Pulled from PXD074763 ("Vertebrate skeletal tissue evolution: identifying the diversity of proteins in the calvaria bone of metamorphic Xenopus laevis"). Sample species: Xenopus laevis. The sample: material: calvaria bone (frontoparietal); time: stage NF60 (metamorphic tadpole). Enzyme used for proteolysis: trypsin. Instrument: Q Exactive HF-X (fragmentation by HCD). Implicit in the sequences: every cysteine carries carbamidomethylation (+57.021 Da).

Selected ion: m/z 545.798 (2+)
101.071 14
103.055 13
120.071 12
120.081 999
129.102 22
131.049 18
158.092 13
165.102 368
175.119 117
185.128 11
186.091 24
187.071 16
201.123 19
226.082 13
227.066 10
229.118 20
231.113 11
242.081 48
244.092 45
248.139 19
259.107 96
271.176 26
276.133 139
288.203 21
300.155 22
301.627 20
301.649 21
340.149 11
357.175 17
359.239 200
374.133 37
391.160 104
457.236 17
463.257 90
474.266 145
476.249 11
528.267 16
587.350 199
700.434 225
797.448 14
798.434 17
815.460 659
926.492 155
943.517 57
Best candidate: FQDLLDAIR (near certain, 99%)
Modified residues: none | Theoretical neutral mass: 1089.5819 Da | Backbone bonds with an ion: 8 of 8 | Measured neutral mass: 1089.581 Da
Peak identities:
y1	175.119
y2	288.203
y3	359.239
y4	474.266
y5	587.350
y6	700.434
y7	815.460
y8	943.517
b2	276.133
b3	391.160
y1-NH3	158.092
y2-NH3	271.176
y4-NH3	457.236
y7-H2O	797.448
y7-NH3	798.434
y8-NH3	926.492
y8-H2O 2+	463.257
b2-NH3	259.107
b3-NH3	374.133
a2	248.139
int AI	185.128
int DA	187.071
int DL-CO	201.123
int DL	229.118
int QD	244.092
int LDA	300.155
int QDL	357.175
imm(Q)	101.071
imm(F)	120.081